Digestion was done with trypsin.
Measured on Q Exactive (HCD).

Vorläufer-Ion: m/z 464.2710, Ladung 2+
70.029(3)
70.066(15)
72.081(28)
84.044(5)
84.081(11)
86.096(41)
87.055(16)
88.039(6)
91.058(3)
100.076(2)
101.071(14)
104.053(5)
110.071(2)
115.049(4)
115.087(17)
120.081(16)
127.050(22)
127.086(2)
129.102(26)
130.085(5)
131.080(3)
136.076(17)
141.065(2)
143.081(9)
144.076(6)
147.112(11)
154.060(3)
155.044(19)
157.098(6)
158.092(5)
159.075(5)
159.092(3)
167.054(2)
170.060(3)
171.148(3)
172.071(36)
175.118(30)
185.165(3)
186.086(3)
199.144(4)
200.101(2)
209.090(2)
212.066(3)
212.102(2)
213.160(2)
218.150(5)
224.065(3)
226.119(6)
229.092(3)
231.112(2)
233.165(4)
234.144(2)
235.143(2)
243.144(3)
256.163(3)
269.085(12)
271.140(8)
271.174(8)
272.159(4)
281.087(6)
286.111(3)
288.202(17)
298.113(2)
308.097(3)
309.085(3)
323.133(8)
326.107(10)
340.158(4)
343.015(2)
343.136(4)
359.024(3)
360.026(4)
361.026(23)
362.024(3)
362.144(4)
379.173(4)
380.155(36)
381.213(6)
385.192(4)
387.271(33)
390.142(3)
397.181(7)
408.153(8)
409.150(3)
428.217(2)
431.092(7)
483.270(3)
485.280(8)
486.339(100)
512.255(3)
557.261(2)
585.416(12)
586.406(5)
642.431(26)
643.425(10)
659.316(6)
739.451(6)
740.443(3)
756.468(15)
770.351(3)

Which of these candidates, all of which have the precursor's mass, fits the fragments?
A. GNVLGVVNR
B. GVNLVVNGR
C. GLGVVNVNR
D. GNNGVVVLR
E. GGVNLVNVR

Option: D; peptide: GNNGVVVLR. Matched b and y ions stand at 4 for A, 3 for B, 1 for C, 10 for D and 2 for E.

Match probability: 0.99
Identified fragments: 175.12 -> y1; 288.20 -> y2; 387.27 -> y3; 486.34 -> y4; 585.42 -> y5; 642.43 -> y6; 756.47 -> y7; 172.07 -> b2; 286.11 -> b3; 343.14 -> b4; 158.09 -> y1-NH3; 271.17 -> y2-NH3; 739.45 -> y7-NH3; 154.06 -> b2-H2O; 155.04 -> b2-NH3; 269.09 -> b3-NH3; 326.11 -> b4-NH3; 144.08 -> a2; 129.10 -> internal-GV-CO; 157.10 -> internal-GV; 171.15 -> internal-VV-CO; 185.17 -> internal-VL-CO; 199.14 -> internal-VV; 213.16 -> internal-VL; 229.09 -> internal-NN; 256.16 -> internal-GVV; 271.14 -> internal-NGV; 72.08 -> immonium V; 86.10 -> immonium L/I; 87.06 -> immonium N